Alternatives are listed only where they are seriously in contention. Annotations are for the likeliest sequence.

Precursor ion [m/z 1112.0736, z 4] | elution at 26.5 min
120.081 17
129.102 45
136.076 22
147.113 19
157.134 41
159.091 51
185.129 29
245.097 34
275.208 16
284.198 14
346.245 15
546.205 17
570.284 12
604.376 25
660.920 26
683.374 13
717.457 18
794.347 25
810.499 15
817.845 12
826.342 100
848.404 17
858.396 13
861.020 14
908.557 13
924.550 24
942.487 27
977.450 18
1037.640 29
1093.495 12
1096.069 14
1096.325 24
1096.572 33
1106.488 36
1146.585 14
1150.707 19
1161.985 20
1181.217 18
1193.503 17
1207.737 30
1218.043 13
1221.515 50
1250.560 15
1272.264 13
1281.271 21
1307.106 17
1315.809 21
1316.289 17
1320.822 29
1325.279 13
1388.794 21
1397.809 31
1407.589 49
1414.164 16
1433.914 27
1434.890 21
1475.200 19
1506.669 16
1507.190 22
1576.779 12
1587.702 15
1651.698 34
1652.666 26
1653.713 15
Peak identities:
y13++ 826.342
imm W 159.091
y10 1221.515
y11 1407.589
y1-H2O 129.102
a2 157.134
y9 1106.488
y13 1651.698
M[Oxidation]P internal 245.097
prec-CH4SO++++ M+2 1096.572
b25++ 1397.809
b12 1207.737
b13 1320.822
b10 1037.640
b2 185.129
b14 1433.914
b13++ 660.920
b12++ 604.376
y13-CH4SO++ 794.347
b9 924.550
prec-CH4SO++++ M+1 1096.325
imm Y 136.076
b25-H2O++ 1388.794
y1 147.113
b11 1150.707
y8 977.450
b14++ 717.457
y7 848.404
PM[Oxidation]WD internal 546.205
y19++ 1193.503
y24++ 1506.669
y2 275.208
y3 346.245
b15++ 810.499
prec-CH4SO++++ 1096.069
b3 284.198
b16++ 861.020
b23-NH3++ 1272.264
b7 683.374
b17-H2O++ 908.557
y13-NH3++ 817.845
b6 570.284
Proposed peptide: AIVDGNLKLILGLIWTLILHYSISM[Oxidation]PM[Oxidation]WDEEEDEEAKK
Match confidence: 0.98
Modified residues: oxidation on M25 and oxidation on M27 | Elemental formula: C202H318N46O62S2 | Calculated monoisotopic mass: 4444.2586 Da | Precursor mass error: +1.5 ppm

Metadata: Single run from the rat cardiomyoblast cell line H9c2, labelled GA. Sample details: strain: H9c2. The protein sample was treated with trypsin for digestion. The method of fragmentation was HCD.